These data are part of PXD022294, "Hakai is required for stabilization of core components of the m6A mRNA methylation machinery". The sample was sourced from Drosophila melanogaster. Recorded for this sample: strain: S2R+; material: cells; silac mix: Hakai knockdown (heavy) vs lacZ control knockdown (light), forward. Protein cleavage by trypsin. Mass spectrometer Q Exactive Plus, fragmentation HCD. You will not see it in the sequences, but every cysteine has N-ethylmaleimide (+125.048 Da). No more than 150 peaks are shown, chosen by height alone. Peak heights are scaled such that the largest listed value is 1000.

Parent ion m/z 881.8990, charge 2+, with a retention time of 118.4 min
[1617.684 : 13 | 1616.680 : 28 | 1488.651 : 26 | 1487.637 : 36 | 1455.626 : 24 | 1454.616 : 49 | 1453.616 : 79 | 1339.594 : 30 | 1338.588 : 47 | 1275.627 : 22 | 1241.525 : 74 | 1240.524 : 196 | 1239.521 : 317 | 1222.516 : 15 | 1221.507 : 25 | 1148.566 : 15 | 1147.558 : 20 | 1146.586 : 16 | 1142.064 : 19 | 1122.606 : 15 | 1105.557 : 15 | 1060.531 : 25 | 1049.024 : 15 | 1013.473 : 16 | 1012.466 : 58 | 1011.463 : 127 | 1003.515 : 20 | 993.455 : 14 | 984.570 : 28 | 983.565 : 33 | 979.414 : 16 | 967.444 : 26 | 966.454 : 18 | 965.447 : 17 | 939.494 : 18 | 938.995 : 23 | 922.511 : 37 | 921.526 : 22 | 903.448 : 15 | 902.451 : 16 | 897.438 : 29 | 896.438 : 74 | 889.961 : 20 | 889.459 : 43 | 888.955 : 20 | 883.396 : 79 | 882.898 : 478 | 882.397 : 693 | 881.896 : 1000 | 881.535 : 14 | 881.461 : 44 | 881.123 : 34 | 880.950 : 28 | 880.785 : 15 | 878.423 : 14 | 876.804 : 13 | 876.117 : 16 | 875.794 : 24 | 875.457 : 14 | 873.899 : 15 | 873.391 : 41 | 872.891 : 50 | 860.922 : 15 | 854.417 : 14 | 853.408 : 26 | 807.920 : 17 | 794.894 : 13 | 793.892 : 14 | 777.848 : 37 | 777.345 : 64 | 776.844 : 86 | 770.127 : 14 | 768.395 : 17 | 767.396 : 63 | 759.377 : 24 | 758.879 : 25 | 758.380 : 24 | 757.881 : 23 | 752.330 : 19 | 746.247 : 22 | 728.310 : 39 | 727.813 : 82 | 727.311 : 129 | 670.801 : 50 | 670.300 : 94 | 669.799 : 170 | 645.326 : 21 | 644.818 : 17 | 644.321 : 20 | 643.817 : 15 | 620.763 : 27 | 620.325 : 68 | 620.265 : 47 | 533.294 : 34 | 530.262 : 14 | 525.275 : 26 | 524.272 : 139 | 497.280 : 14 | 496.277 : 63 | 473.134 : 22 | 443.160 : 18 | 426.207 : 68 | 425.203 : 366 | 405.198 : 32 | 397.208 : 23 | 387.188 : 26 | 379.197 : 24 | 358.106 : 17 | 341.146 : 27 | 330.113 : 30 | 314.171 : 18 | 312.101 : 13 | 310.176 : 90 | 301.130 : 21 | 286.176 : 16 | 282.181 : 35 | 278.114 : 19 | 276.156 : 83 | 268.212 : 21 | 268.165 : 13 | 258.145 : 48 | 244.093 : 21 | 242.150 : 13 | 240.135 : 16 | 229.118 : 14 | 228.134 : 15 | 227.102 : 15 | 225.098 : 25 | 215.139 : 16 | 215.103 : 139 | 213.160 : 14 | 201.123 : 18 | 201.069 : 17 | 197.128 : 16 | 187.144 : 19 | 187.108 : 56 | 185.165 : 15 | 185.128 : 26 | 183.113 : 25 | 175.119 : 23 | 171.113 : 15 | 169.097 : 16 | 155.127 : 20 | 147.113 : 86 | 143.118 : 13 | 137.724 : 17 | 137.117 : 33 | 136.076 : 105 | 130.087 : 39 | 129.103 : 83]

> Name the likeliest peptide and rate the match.
(-17.03)-QVVDVCDEFSKEEK
Certainty: 0.99

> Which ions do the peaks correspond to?
129.103 (y1-H2O), 130.087 (y1-NH3), 147.113 (y1), 183.113 (a2), 187.108 (VD-CO internal), 215.103 (VD internal), 258.145 (y2-H2O), 276.156 (y2), 282.181 (a3), 310.176 (b3), 314.171 (VVD internal), 387.188 (y3-H2O), 397.208 (a4), 405.198 (y3), 425.203 (b4), 426.207 (b4 13C), 443.160 (DVC internal), 473.134 (CDE internal), 496.277 (a5), 497.280 (a5 13C), 524.272 (b5), 525.275 (b5 13C), 533.294 (y4), 620.265 (y9++), 620.325 (y5), 620.763 (y9++ 13C), 669.799 (y10++), 670.300 (y10++ 13C), 670.801 (y10++ 13C2), 727.311 (y11++), 727.813 (y11++ 13C), 728.310 (y11++ 13C2), 752.330 (b6), 767.396 (y6), 768.395 (y6 13C), 776.844 (y12++), 777.345 (y12++ 13C), 777.848 (y12++ 13C2), 872.891 (parent-H2O++), 873.391 (parent-H2O++ 13C), 873.899 (parent-H2O++ 13C2), 878.423 (y7-H2O), 881.896 (parent++), 882.397 (parent++ 13C), 882.898 (parent++ 13C2), 883.396 (parent++ 13C3), 896.438 (y7), 897.438 (y7 13C), 993.455 (y8-H2O), 1011.463 (y8), 1012.466 (y8 13C), 1013.473 (y8 13C2), 1221.507 (y9-H2O), 1222.516 (y9-H2O 13C), 1239.521 (y9), 1240.524 (y9 13C), 1241.525 (y9 13C2), 1338.588 (y10), 1339.594 (y10 13C), 1453.616 (y11), 1454.616 (y11 13C), 1455.626 (y11 13C2), 1487.637 (b12), 1488.651 (b12 13C), 1616.680 (b13), 1617.684 (b13 13C)

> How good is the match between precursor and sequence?
theoretical_mz=881.8956; error=+3.8 ppm.

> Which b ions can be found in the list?
b3, b4, b5, b6, b12 and b13.

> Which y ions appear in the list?
y1, y2, y3, y4, y5, y6, y7, y8, y9, y10, y11 and y12.